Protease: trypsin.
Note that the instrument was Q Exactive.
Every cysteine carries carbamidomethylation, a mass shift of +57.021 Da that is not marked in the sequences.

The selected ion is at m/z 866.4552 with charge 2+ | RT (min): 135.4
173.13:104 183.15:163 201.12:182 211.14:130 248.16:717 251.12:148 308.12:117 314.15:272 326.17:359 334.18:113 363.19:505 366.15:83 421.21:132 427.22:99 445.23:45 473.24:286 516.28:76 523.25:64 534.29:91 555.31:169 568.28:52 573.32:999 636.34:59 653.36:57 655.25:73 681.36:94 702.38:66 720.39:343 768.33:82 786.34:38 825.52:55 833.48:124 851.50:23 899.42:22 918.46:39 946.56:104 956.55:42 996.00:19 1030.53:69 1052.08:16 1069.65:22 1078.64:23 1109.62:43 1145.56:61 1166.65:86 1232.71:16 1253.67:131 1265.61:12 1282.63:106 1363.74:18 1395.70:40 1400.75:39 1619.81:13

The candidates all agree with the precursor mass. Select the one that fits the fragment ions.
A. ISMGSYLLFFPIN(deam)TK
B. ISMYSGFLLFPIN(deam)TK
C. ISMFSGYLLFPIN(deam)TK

ISMFSGYLLFPIN(deam)TK, option C.

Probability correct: 99%
Assigned peaks: 173.13 (a_2+), 183.15 (internal PI-CO), 201.12 (b_2+), 211.14 (internal PI), 248.16 (y_2+), 308.12 (internal SGY), 314.15 (b_3-H2O+), 326.17 (internal PIN(deam)), 334.18 (internal GYL), 363.19 (y_3+), 366.15 (internal SMF), 421.21 (internal SGYL), 427.22 (internal PIN(deam)T), 473.24 (internal FPIN(deam)), 555.31 (y_9++), 573.32 (y_5+), 702.38 (y_6-H2O+), 720.39 (y_6+), 768.33 (b_7-H2O+), 786.34 (b_7+), 833.48 (y_7+), 899.42 (b_8+), 946.56 (y_8+), 1109.62 (y_9+), 1166.65 (y_10+), 1253.67 (y_11+), 1400.75 (y_12+)